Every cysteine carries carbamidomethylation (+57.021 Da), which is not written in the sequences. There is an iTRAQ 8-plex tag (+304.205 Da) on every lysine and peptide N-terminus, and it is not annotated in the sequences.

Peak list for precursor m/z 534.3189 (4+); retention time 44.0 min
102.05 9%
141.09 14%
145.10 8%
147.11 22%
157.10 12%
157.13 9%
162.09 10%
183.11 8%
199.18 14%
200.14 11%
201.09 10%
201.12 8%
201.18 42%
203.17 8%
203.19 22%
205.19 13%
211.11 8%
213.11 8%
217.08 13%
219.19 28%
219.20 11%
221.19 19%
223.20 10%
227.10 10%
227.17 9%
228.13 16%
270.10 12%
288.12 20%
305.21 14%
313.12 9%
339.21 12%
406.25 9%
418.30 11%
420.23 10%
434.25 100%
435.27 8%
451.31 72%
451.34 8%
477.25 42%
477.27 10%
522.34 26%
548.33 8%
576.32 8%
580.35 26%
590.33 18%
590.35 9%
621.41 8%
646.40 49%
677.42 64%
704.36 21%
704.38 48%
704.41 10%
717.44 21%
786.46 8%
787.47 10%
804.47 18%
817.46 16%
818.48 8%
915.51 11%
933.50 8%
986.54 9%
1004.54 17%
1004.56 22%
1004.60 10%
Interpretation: EVLASEAILNIPEK, probability 0.99
Mods: only the fixed ones | Chemical formula: C82[13C]14H164N22[15N]2O29 | Explained intensity: 42% | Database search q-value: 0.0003 | Protein match: CWF19-like protein 1 (Cwf19l1, Q8CI33) | Residues: 491-504 | Neutral mass: 2133.246 Da | Order not fixed by the main ion series: V2-L3, I8-I11
Interpreted peaks:
ion	m/z
imm. E	102.05
ASE-H2O internal	270.10
ASE internal	288.12
whole tag	305.21
y(3)++	339.21
a(1)+	406.25
b(1)+	434.25
y(1)+	451.31
y(2)+	580.35
b(3)+	646.40
y(3)+	677.42
b(4)+	717.44
b(5)-H2O+	786.46
b(5)+	804.47
b(6)-H2O+	915.51
b(6)+	933.50
b(7)-H2O+	986.54
b(7)+	1004.56

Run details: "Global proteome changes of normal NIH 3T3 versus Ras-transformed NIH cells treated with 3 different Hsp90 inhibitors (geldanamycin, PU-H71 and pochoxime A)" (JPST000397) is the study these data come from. This one is from Mus musculus. Experimental condition: material: cultured fibroblast cells; time: 24 h treatment; medium: DMEM with 10% fetal bovine serum; mixed in run: normal NIH-3T3 and Ras-transformed NIH-3T3 cells treated with vehicle (DMSO), geldanamycin, PU-H71 or pochoxime A. The peptides result from digestion with trypsin. Tandem mass spectra were obtained on TripleTOF 5600.